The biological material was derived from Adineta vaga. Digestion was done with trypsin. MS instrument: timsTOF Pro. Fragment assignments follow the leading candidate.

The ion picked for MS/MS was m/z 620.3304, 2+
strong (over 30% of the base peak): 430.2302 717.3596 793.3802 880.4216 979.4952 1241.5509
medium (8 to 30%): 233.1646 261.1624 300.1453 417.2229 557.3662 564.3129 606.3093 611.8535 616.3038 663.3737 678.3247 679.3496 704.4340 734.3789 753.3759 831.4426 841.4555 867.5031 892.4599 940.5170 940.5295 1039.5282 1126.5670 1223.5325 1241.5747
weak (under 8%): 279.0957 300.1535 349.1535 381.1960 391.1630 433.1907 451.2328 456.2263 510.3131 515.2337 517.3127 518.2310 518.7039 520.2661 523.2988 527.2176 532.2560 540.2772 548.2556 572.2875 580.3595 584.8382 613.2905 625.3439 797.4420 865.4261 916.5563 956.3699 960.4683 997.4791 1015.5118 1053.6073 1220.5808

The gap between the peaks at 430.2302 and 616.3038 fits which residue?
The observed gap, 186.0736, agrees with the residue mass of tryptophan (W), 186.0793.

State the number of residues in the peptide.
The peptide has 10 residues.

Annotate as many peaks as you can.
m/z 430.2302: y4
m/z 616.3038: y5 +W
m/z 717.3596: y6 +T
m/z 880.4216: y7 +Y
m/z 979.4952: y8 +V
m/z 1126.5670: y9 +F
m/z 261.1624: b2 +IF
m/z 523.2988: b4 +VY
m/z 300.1453: y5-17^2
m/z 233.1646: a2
m/z 456.2263: int(TWPA)
m/z 548.2556: int(YTWP)

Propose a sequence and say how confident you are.
IFVYTWPADK, 0.90

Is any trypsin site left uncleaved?
None.

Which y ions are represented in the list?
y4, y5, y6, y7, y8 and y9.

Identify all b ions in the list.
b2 and b4.

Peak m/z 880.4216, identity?
The signal at m/z 880.4216 is annotated y7: the last 7 residues (YTWPADK), charge 1+.